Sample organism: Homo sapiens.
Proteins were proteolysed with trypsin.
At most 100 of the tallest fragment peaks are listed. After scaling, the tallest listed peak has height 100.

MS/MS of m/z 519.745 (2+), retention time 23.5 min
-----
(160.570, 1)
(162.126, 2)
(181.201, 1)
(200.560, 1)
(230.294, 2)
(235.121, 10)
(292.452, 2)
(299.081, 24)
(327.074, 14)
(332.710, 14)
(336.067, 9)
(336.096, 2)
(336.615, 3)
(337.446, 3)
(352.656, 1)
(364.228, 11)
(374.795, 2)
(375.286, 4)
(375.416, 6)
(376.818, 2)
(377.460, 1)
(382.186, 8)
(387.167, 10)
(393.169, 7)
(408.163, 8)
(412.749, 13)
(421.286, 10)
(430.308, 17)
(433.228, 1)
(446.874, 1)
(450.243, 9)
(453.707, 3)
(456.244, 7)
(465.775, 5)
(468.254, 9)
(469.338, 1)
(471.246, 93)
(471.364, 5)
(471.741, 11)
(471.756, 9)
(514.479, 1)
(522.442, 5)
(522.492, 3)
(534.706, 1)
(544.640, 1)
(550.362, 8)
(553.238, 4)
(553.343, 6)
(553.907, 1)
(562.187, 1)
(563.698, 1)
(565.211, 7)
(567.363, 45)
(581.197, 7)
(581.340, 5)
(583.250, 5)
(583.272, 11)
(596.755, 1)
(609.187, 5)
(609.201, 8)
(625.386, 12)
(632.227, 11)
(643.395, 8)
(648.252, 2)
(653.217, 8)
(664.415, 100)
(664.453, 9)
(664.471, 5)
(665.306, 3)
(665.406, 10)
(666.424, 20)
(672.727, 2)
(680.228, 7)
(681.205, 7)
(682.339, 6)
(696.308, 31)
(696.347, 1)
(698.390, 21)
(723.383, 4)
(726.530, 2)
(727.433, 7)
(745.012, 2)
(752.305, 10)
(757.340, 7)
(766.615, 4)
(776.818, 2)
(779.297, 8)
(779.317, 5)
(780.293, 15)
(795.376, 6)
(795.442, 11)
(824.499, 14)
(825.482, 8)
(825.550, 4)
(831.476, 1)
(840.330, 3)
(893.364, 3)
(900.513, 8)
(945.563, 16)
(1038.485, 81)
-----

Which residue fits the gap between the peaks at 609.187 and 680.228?
That is a gap of 71.041, so it matches alanine (A) (residue mass 71.037).

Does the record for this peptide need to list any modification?
Yes: phosphorylation on Y1.

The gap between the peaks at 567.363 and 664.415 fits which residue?
A gap of 97.052 fits proline (P), residue mass 97.053.

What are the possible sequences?
Y(ph)MPHAVLK
Posterior probability: 99%
Close rivals: n/a

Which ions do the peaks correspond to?
| m/z | ion |
|---|---|
| 664.415 | y6 |
| 1038.485 | parent |
| 567.363 | y5 |
| 430.308 | y4 |
| 332.710 | y6++ |
| 779.297 | b6 |
| 680.228 | b5 |
| 581.197 | a4 |
| 609.187 | b4 |

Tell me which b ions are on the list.
b4, b5 and b6.